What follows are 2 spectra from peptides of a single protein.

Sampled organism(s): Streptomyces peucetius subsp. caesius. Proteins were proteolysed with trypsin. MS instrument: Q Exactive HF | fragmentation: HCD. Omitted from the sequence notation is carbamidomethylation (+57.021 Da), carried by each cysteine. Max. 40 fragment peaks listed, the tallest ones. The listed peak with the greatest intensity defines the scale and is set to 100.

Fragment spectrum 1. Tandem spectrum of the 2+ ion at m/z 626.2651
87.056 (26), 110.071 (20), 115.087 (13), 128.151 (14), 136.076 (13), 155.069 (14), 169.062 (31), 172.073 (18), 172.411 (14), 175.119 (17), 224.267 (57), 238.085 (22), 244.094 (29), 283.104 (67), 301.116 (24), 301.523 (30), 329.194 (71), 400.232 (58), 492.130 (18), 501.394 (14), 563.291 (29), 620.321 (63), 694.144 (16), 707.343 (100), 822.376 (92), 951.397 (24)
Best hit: EGNEDSGYAGPR
How sure: 99%
Explained peaks:
87.056 26 Imm-N
110.071 20 n/a
115.087 13 n/a
128.151 14 n/a
136.076 13 Imm-Y
155.069 14 n/a
169.062 31 b2-H2O
172.073 18 internal GN
172.411 14 n/a
175.119 17 y1
224.267 57 n/a
238.085 22 n/a
244.094 29 internal NE
283.104 67 b3-H2O
301.116 24 b3
301.523 30 n/a
329.194 71 y3
400.232 58 y4
492.130 18 n/a
501.394 14 n/a
563.291 29 y5
620.321 63 y6
694.144 16 n/a
707.343 100 y7
822.376 92 y8
951.397 24 n/a

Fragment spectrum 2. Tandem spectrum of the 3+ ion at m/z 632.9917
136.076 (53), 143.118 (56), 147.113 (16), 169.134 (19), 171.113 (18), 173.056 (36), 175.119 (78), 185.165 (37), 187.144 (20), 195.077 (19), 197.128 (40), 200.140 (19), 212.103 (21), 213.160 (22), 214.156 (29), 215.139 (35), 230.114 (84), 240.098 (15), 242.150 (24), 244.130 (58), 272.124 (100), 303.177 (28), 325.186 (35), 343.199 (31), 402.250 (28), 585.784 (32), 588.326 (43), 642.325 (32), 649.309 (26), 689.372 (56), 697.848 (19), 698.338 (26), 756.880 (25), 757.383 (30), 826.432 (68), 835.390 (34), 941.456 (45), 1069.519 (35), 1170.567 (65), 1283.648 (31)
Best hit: DGVLTQITQDHTWVQR
How sure: 99%
Explained peaks:
136.076 53 n/a
143.118 56 n/a
147.113 16 n/a
169.134 19 n/a
171.113 18 n/a
173.056 36 b2
175.119 78 y1
185.165 37 internal VL-CO
187.144 20 internal LT-CO
195.077 19 n/a
197.128 40 internal LT-H2O
200.140 19 n/a
212.103 21 internal TQ-H2O
213.160 22 internal VL
214.156 29 internal QI-CO
215.139 35 internal LT
230.114 84 internal TQ
240.098 15 n/a
242.150 24 internal QI
244.130 58 a3
272.124 100 b3
303.177 28 y2
325.186 35 internal LTQ-H2O
343.199 31 internal LTQ
402.250 28 y3
585.784 32 y9 2+
588.326 43 y4
642.325 32 y10 2+
649.309 26 n/a
689.372 56 y5
697.848 19 y11-NH3 2+
698.338 26 n/a
756.880 25 y12 2+
757.383 30 y12 2+ 13C
826.432 68 y6
835.390 34 n/a
941.456 45 y7
1069.519 35 y8
1170.567 65 y9
1283.648 31 y10

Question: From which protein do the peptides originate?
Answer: Stp1/IreP family PP2C-type Ser/Thr phosphatase (OGH68_18780, A0ABY6I8K0).

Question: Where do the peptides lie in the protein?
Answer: EGNEDSGYAGPR (18-29), DGVLTQITQDHTWVQR (123-138).

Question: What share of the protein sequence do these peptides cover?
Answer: 28 of 499 residues, which is 6%.